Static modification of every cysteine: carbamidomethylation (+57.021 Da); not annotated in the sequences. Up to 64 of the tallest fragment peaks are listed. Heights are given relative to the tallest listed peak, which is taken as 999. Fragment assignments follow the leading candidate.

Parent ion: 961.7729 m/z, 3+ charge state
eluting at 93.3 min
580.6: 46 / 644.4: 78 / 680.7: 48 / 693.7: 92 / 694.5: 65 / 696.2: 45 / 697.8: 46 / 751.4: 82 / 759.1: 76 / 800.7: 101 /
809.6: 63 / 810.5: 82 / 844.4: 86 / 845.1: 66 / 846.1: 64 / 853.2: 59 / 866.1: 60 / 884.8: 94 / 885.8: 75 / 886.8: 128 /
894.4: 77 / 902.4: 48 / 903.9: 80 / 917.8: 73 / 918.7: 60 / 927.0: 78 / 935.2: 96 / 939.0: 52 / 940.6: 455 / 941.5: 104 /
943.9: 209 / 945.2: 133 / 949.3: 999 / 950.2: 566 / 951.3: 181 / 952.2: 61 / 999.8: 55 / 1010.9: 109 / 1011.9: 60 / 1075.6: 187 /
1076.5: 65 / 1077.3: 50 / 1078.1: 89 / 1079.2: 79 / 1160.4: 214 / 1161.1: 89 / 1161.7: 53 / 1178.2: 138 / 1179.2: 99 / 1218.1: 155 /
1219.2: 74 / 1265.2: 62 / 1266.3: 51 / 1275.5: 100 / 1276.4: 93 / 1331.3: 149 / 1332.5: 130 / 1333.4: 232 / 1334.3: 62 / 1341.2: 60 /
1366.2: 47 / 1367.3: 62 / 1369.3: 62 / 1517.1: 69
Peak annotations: nothing assigned
Assignment: unassigned
Precursor neutral mass: 2882.297 Da

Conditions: Cleavage enzyme: trypsin. The fragments were produced by CID. Fragment tolerance: 0.5 m/z.